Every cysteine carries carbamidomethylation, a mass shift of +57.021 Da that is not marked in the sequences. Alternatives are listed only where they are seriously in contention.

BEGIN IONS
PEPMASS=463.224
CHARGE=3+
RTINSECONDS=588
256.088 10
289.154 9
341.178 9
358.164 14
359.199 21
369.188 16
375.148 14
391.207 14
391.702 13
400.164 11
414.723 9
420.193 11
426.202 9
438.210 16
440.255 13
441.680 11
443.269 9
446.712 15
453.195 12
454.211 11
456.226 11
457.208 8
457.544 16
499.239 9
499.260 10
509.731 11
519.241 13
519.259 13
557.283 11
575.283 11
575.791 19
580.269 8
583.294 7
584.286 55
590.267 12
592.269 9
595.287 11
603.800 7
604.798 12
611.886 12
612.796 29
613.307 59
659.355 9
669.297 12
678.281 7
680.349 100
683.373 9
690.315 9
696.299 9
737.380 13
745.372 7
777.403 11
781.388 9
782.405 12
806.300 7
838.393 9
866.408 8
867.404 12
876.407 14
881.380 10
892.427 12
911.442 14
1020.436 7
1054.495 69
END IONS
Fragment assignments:
359.20,y3
375.15,internal-GSET
391.21,y7++
446.71,y8-H2O++
457.54,precursor-NH3+++
499.24,y9++
519.24,y10-NH3++
575.28,y11-H2O++
583.29,y5
584.29,y11++
603.80,y12-H2O++
612.80,y12++
680.35,y6
690.32,b7-H2O
781.39,y7
892.43,y8-H2O
1054.50,y10
Top hit: YGLGSETPSHPSR (confidence 99%)
PTMs: none
Formula: C59H90N18O21
Bond coverage: 8 of 12
Neutral mass: 1386.650 Da
Order not shown by the fragments: S5-E6, S9-H10, P11-R13

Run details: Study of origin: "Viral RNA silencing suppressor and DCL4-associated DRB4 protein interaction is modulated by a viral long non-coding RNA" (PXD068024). organism=Nicotiana benthamiana. Recorded for this sample: material: leaf; treatment: TurboID-EYFP-p14 (bait); extract: streptavidin enrichment of biotinylated proteins; dose: 200 µM biotin; time: 40 h post-infiltration plus 6 h biotin; method: timsTOF Pro 2, DDA. enzyme=trypsin.